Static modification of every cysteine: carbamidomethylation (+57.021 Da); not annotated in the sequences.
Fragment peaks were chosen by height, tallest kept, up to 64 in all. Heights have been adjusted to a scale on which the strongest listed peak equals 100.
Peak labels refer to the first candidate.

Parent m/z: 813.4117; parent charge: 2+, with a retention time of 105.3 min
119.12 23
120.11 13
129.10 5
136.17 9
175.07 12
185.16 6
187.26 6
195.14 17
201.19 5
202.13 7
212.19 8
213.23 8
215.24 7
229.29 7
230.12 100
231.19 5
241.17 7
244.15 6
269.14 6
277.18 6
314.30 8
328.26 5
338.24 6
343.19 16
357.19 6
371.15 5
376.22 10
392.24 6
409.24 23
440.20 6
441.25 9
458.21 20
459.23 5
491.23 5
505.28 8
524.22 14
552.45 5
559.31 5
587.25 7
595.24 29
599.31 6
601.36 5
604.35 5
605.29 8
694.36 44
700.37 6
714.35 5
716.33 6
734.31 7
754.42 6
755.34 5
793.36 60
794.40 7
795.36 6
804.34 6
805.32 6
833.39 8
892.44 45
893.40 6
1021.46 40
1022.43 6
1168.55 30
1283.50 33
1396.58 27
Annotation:
* 175.07 = y_1
* 338.24 = y_2
* 409.24 = y_3
* 524.22 = y_4
* 595.24 = y_5
* 694.36 = y_6
* 793.36 = y_7
* 892.44 = y_8
* 1021.46 = y_9
* 1168.55 = y_10
* 1283.50 = y_11
* 1396.58 = y_12
* 230.12 = b_2
* 343.19 = b_3
* 458.21 = b_4
* 605.29 = b_5
* 734.31 = b_6
* 833.39 = b_7
* 392.24 = y_3-NH3
* 212.19 = b_2-H2O
* 440.20 = b_4-H2O
* 441.25 = b_4-NH3
* 587.25 = b_5-H2O
* 716.33 = b_6-H2O
* 202.13 = a_2
* 804.34 = prec-H2O(2+)
* 136.17 = immonium Y
* 459.23 = b_4 iso1
* 794.40 = y_7 iso1
* 893.40 = y_8 iso1
* 1022.43 = y_9 iso1
Putative IDs:
1. TQLDFEVVVADAYR: 0.99
Modified residues: none; Formula: C73H112N18O24; Calculated monoisotopic mass: 1624.8097 Da; Error: -0.5 ppm; Precursor neutral mass: 1624.809 Da; Order not shown by the fragments: T1-Q2

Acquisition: Taxonomy: Salmonella phage SPN3US. Sample details: material: cells; medium: M9CA medium with glucose. The enzyme used for digestion was trypsin. Mass spectrometer used: Orbitrap Fusion Lumos. The fragment scans are low resolution (about ±0.5 m/z).